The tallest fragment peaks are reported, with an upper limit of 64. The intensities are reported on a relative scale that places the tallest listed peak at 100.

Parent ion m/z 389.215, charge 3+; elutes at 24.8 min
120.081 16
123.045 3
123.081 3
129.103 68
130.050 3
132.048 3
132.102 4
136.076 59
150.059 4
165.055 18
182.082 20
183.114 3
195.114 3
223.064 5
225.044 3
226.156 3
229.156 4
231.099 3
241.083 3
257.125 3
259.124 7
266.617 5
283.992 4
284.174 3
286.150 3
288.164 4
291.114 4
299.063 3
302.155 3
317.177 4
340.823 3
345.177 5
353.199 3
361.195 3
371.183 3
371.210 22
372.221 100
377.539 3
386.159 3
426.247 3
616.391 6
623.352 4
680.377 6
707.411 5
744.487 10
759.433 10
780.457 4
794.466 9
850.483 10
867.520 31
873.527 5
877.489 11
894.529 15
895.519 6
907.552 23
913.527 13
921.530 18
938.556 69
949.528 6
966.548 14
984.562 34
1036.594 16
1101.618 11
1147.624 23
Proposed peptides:
* EEKRLRTAY: secure, 99%
Mods: none
Monoisotopic mass: 1164.6251 Da
Backbone bonds with an ion: 5 of 8
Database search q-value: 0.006
Labelled peaks: y1+ 182.082, y5+ 623.352, y7+ 907.552, y8+ 1036.594, b7+ 913.527, b8+ 984.562, b2-H2O+ 241.083, b6-H2O+ 794.466, b7-H2O+ 895.519, b8-H2O+ 966.548, a2+ 231.099, immonium Y 136.076

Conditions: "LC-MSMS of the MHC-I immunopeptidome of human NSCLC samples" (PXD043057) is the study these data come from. The sample under study is from Homo sapiens. Sample details: material: lung tumor tissue; clinical group: non-small cell lung carcinoma; extract: MHC class I immunoprecipitation (W6/32), eluted peptides. There was no protease digestion in this experiment. Instrument = orbitrap.